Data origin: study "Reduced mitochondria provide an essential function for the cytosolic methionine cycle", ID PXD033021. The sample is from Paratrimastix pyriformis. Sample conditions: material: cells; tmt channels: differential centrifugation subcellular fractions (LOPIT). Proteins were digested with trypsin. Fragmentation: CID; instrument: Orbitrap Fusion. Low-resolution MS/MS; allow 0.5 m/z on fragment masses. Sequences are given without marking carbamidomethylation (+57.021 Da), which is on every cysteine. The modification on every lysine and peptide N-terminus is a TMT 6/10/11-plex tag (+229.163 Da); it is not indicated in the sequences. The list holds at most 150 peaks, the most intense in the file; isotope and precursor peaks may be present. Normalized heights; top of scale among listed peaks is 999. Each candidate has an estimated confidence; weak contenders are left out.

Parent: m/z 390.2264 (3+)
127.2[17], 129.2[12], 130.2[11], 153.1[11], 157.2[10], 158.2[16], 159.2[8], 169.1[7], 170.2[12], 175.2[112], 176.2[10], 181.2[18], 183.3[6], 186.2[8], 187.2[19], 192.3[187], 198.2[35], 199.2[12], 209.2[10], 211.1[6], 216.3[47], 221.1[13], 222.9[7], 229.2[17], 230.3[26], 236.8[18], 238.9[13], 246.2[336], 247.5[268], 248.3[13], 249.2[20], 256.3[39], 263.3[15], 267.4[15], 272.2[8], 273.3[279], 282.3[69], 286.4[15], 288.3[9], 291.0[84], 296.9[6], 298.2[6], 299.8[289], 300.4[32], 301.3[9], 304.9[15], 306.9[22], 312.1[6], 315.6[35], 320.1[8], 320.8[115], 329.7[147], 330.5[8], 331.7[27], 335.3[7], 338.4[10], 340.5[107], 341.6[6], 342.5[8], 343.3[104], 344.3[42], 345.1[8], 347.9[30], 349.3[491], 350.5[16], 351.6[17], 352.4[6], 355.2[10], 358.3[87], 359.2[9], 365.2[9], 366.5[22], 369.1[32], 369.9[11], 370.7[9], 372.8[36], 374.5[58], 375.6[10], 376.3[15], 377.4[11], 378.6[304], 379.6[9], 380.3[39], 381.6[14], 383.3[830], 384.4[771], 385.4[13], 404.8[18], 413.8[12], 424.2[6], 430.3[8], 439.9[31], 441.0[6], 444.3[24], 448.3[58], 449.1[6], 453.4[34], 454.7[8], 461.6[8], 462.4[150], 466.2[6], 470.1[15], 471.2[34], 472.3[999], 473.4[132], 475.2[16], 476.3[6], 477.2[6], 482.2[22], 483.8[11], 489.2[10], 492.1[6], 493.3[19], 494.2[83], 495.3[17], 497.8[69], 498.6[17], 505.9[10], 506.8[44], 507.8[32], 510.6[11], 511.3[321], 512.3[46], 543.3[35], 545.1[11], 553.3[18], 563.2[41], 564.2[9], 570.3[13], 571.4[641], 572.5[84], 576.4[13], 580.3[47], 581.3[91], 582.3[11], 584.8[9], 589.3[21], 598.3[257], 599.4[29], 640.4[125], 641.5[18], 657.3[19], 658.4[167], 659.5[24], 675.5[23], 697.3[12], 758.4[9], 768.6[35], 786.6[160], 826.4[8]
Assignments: 175.2 y1 +R, 246.2 y2 +A, 383.3 y3 +H, 192.3 y3²⁺, 511.3 y4 +Q, 256.3 y4²⁺, 598.3 y5 +S, 299.8 y5²⁺, 349.3 y6²⁺ +V, 343.3 b1 +I, 472.3 b2 +E, 571.4 b3 +V, 658.4 b4 +S, 329.7 b4²⁺, 786.6 b5 +Q, 462.4 b6²⁺ +H, 497.8 b7²⁺ +A, 494.2 y4-NH3, 581.3 y5-NH3, 640.4 b4-H2O, 320.8 b4-H2O²⁺, 444.3 a2, 543.3 a3, 473.4 b2 M+1, 495.3 y4-NH3 M+1, 512.3 y4 M+1, 572.5 b3 M+1, 582.3 y5-NH3 M+1, 599.4 y5 M+1, 641.5 b4-H2O M+1, 659.5 b4 M+1
Rank 1: IEVSQHAR
Confidence: 99%
Modified residues: only the fixed ones | Molecular formula: C47[13C]4H86N15[15N]O15 | Theoretical neutral mass: 1167.6563 Da | Precursor error: +0.9 ppm | Matched intensity: 62% | Bonds covered: 7 of 7 | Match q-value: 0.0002 | Protein match: Large subunit ribosomal protein L37A (PAPYR_6528, A0ABQ9YMS9) | Position in protein: 34-41 | Species: Paratrimastix pyriformis | Order not shown by the fragments: none